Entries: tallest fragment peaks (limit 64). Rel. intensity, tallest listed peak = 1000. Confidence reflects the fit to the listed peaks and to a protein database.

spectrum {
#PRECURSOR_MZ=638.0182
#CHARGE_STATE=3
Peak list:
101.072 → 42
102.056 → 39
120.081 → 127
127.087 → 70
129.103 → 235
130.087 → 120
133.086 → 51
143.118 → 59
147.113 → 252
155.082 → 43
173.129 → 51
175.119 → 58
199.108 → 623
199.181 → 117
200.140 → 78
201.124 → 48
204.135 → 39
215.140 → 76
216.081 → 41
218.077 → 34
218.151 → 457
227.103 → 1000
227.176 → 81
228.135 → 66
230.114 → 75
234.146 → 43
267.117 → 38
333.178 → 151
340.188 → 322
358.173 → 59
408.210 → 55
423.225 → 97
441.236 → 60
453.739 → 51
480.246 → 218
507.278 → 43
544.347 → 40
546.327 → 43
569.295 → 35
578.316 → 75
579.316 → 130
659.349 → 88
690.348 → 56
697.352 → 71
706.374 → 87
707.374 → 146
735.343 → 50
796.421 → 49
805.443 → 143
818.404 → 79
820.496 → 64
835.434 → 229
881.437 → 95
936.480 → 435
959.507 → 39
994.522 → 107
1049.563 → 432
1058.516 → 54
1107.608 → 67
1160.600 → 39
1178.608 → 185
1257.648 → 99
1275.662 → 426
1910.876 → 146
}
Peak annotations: 147.113 y1, 129.103 a1, 805.443 y8, 130.087 y1-NH3, 994.522 b10, 881.437 b9, 706.374 y7, 578.316 y6, 1107.608 b11, 408.210 y4, 234.146 y2, 507.278 y5, 101.072 immonium Q, 102.056 immonium E
Peptide call: K(fo)PAGPSVSELIVQAVSSSK
Chance of being right: 0.75
Runners-up: KPAGPSVS(fo)ELIVQAVSSSK, probability 0.10
From protein: Histone H1.1 (H1-1, P43275)
Residues: 36-54
Taxon: Mus musculus
Neutral mass: 1911.033 Da

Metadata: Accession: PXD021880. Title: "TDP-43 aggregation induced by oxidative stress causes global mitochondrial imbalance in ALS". Material from Mus musculus was analysed. The digestion used trypsin. Which instrument? Q Exactive HF. The peak lists were processed by MaxQuant, which moves fragments of known charge to their 1+ m/z.